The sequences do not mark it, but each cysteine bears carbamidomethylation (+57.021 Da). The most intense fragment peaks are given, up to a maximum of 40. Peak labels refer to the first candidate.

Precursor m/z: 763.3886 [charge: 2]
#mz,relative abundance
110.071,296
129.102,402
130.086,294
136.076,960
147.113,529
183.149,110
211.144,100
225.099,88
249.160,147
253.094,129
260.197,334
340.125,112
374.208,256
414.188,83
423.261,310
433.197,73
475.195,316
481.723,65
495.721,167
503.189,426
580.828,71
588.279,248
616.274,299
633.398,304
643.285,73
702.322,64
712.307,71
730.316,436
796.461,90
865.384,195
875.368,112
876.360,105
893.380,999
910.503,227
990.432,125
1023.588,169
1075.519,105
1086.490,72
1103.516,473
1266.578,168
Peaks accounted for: y1 +K at 147.113, y2 +I at 260.197, y3 +Y at 423.261, y5 +PI at 633.398, y6 +Y at 796.461, y7 +N at 910.503, y8 +I at 1023.588, y9++ +H at 580.828, b4 at 503.189, b5 +I at 616.274, b6 +N at 730.316, b7 +Y at 893.380, b8 +P at 990.432, b8++ at 495.721, b9 +I at 1103.516, b10 +Y at 1266.578, y1-H2O at 129.102, y1-NH3 at 130.086, b6-H2O at 712.307, b7-H2O at 875.368, b7-NH3 at 876.360, b9-NH3 at 1086.490, a4 at 475.195, a5 at 588.279, a6 at 702.322, a7 at 865.384, a9 at 1075.519, int(PI-CO) at 183.149, int(PI) at 211.144, int(N[+0.9840]H-CO) at 225.099, int(N[+0.9840]H) at 253.094, int(SN[+0.9840]H) at 340.125, int(YPI) at 374.208, immonium H at 110.071, immonium Y at 136.076
Putative IDs:
1. YSN[+0.9840]HINYPIYIK (very high, 99%)
Mods: deamidation on N3; Elemental formula: C73H104N16O20; Precursor mass error: +0.9 ppm; Observed mass: 1524.763 Da; Residues whose order the peaks leave open: Y1-N3

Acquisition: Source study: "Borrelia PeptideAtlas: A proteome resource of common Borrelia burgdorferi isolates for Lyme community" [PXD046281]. The sample is from Borreliella burgdorferi. Sample details: run type: fraction series; strain: B31-5A4; extract: total proteome, high pH reversed-phase fractionation; fraction: fraction 6.